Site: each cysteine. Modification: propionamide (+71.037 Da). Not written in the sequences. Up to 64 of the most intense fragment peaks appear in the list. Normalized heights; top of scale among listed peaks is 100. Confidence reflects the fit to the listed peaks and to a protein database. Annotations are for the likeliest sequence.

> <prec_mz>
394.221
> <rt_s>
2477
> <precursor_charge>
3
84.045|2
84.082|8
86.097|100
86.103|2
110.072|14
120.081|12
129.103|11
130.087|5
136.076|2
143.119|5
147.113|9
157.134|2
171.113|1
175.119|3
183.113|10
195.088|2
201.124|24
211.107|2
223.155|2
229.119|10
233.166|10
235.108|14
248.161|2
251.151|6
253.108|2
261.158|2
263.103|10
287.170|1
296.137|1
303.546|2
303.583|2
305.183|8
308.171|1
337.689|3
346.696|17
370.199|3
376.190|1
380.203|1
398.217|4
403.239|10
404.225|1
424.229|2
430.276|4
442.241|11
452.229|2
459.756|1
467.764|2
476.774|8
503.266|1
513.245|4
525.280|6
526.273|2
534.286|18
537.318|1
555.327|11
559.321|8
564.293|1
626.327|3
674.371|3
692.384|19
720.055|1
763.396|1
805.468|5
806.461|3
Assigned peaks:
| m/z | ion |
|---|---|
| 147.113 | y(1) |
| 248.161 | y(2) |
| 305.183 | y(3) |
| 442.241 | y(4) |
| 555.327 | y(5) |
| 692.384 | y(6) |
| 346.696 | y(6) 2+ |
| 805.468 | y(7) |
| 403.239 | y(7) 2+ |
| 476.774 | y(8) 2+ |
| 534.286 | y(9) 2+ |
| 229.119 | b(2) |
| 376.190 | b(3) |
| 626.327 | b(5) |
| 129.103 | y(1)-H2O |
| 130.087 | y(1)-NH3 |
| 287.170 | y(3)-H2O |
| 424.229 | y(4)-H2O |
| 537.318 | y(5)-H2O |
| 674.371 | y(6)-H2O |
| 337.689 | y(6)-H2O 2+ |
| 467.764 | y(8)-H2O 2+ |
| 525.280 | y(9)-H2O 2+ |
| 211.107 | b(2)-H2O |
| 201.124 | a(2) |
| 195.088 | int(HG) |
| 223.155 | int(IH-CO) |
| 233.166 | int(FI-CO) |
| 235.108 | int(DF-CO) |
| 251.151 | int(IH) |
| 261.158 | int(FI) |
| 263.103 | int(DF) |
| 296.137 | int(HGT) |
| 308.171 | int(LHG) |
| 398.217 | int(FIH) |
| 513.245 | int(DFIH) |
| 84.082 | immonium K-NH3 |
| 86.097 | immonium L/I |
| 110.072 | immonium H |
| 120.081 | immonium F |
First choice: LDFIHLHGTK - confident, 99%
Mods: none
Matched intensity: 86%
Cleavages seen: 9 of 9
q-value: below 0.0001
Source protein: Dipeptidyl peptidase 4 (DPP4, P81425)
Taxon: Bos taurus
Measured neutral mass: 1179.641 Da
Order not fixed by the main ion series: none

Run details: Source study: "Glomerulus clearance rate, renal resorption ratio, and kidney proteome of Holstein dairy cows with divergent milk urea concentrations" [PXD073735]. The sample analysed here came from Bos taurus. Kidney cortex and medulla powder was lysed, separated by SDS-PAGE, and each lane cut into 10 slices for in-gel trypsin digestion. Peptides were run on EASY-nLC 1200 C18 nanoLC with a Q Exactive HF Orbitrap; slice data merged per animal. Recorded for this sample: strain: German Holstein; material: kidney cortex and medulla; medium: total mixed ration, 15% crude protein. The enzyme used for digestion was trypsin. The instrument in this experiment was Q Exactive HF.